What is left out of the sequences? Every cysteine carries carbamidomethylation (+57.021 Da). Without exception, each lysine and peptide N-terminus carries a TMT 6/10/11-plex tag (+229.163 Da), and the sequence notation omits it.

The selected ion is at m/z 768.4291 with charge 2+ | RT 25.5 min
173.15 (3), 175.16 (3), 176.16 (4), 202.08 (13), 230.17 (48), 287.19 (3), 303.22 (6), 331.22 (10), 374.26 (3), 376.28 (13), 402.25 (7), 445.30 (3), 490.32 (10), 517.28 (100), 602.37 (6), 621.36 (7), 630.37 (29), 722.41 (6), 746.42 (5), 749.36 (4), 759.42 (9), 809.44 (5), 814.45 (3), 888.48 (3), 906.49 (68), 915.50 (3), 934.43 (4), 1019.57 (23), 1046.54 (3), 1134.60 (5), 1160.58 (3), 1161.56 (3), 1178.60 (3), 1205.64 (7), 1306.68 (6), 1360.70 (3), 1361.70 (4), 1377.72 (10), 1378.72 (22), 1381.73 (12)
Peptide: TADIPSTMNK (99%)
Monoisotopic mass: 1534.8431 Da | Mass error: +0.4 ppm | Protein: TetR/AcrR family transcriptional regulator (EU348_06040, A0A411DK80) | Neutral mass: 1534.844 Da
Annotation:
y1	376.28
y2	490.32
y3	621.36
y4	722.41
y5	809.44
y6	906.49
y7	1019.57
y8	1134.60
y9	1205.64
b1	331.22
b2	402.25
b3	517.28
b4	630.37
b6	814.45
b7	915.50
b8	1046.54
b9	1160.58
y6-H2O	888.48
a1	303.22
a2	374.26
a4	602.37
precursor-H2O^2+	759.42
cleaved tag	230.17

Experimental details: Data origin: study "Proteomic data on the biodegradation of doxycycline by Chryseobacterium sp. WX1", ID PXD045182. Material from Chryseobacterium sp. P567 was analysed. Proteins were digested with trypsin. For these measurements the instrument was Orbitrap Exploris 480 and fragmentation was done by HCD.